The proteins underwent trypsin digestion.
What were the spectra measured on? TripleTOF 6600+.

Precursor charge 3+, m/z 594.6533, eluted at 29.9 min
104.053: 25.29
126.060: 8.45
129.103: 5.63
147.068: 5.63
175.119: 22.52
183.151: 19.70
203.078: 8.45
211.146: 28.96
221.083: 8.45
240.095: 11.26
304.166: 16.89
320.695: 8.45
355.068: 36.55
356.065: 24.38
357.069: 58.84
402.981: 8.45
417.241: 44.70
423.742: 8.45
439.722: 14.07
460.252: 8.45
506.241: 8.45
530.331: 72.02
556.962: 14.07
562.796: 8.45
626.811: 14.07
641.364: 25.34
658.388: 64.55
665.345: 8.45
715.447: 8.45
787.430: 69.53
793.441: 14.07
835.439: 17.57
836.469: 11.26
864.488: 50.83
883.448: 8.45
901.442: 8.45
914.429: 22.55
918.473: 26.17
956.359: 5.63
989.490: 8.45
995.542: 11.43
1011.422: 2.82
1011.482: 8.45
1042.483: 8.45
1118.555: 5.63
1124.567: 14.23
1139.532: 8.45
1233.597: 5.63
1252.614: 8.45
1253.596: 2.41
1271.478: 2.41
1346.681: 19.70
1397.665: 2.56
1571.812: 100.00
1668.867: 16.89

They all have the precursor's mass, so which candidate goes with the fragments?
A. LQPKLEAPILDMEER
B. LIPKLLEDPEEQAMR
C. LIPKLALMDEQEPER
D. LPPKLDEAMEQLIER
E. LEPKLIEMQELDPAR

D - LPPKLDEAMEQLIER. Tally of matched b and y ions: 3 for A, 2 for B, 3 for C, 21 for D and 2 for E.

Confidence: 99%
Interpreted peaks: 1571.812 is y13, 530.331 is y4, 787.430 is y6, 658.388 is y5, 864.488 is b8, 417.241 is y3, 211.146 is b2, 918.473 is y7, 641.364 is y5-NH3, 104.053 is imm(M), 175.119 is y1, 183.151 is a2, 1346.681 is y11, 304.166 is y2, 1668.867 is y14, 1124.567 is b10, 556.962 is y14(3+), 626.811 is b11(2+), 793.441 is b7, 995.542 is b9, 320.695 is y5-H2O(2+), 423.742 is b8-H2O(2+), 562.796 is b10(2+), 901.442 is y7-NH3, 989.490 is y8, 1252.614 is b11, 1118.555 is y9, 1233.597 is y10